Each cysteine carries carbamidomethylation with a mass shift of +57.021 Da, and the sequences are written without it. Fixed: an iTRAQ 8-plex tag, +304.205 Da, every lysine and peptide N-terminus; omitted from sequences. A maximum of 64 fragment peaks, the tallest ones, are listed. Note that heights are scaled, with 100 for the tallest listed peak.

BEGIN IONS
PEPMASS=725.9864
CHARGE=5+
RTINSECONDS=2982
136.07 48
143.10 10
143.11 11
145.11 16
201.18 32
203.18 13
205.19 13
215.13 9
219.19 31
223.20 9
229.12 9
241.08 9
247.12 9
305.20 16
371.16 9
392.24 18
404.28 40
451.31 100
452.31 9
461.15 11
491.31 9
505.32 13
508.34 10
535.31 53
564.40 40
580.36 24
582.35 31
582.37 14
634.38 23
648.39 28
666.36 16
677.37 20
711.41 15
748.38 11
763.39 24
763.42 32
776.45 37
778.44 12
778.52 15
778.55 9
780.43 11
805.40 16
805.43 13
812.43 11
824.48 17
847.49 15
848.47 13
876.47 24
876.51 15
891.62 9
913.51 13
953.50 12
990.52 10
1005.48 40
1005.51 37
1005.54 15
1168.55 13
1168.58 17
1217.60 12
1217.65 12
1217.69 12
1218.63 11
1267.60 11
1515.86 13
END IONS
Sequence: SIEELNNNVESVSQSSSSTFQYITLLK (confidence 0.90)
Molecular formula: C144[13C]14H257N39[15N]2O55; Theoretical neutral mass: 3624.8984 Da; Bonds covered: 9 of 26; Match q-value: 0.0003; From protein: Fibrinogen beta chain (FGB, A0ABI7Z0Z5); Precursor neutral mass: 3624.896 Da; Order not fixed by the main ion series: I2-E3, V9-Y22, T24-L25
What each peak is: 451.31 (y1), 136.07 (imm(Y)), 564.40 (y2), 763.42 (b4), 634.38 (b3), 392.24 (b1), 876.51 (b5), 1218.63 (b8), 778.55 (y4), 891.62 (y5)

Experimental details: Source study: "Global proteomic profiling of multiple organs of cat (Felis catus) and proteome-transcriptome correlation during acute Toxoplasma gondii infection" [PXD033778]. Material from Felis catus was analysed. Recorded for this sample: time: 7 days post-infection. Digestion protease: trypsin. MS used: TripleTOF 5600.